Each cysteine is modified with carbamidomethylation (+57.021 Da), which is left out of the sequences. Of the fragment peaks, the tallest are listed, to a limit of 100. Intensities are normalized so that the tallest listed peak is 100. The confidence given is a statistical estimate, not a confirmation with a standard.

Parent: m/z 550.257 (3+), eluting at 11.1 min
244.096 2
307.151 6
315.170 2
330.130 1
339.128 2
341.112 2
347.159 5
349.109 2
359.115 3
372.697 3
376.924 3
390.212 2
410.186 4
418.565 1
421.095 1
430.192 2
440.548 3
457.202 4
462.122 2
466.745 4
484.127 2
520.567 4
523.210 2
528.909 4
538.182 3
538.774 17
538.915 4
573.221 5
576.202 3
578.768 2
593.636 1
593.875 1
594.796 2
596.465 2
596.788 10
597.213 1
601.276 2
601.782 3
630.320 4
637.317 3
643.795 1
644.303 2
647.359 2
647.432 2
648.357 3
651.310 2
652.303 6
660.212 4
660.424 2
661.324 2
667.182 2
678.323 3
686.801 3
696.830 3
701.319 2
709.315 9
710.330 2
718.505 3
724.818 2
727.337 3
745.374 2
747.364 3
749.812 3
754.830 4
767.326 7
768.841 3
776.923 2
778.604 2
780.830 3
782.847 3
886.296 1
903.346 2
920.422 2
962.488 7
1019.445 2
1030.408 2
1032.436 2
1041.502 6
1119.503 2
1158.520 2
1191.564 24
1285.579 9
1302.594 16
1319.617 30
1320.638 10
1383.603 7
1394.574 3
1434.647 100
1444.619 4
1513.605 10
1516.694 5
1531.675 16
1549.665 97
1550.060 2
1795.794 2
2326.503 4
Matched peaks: b3 at 330.130; y6-H2O²⁺ at 372.697; y3 at 390.212; internal DNSL at 430.192; y11³⁺ at 440.548; y9²⁺ at 538.774; b5 at 573.221; y5-NH3 at 630.320; y5 at 647.359; y11-H2O²⁺ at 651.310; y12-NH3²⁺ at 709.315; y8 at 962.488; b10 at 1158.520; y10 at 1191.564; y11-NH3 at 1302.594; y11 at 1319.617; y12 at 1434.647; y13-H2O at 1531.675; y13 at 1549.665
Candidate: VDDQDNSLDRTQSR
Chance of being right: 99%
Mods: none; Calculated mass: 1647.7449 Da; Explained intensity: 58%; Bonds covered: 9 of 13; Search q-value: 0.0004; Residues the ladder does not order: S7-D9, Q12-R14

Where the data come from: The proteins were cleaved with trypsin. Mass spectrometer used: timsTOF Pro.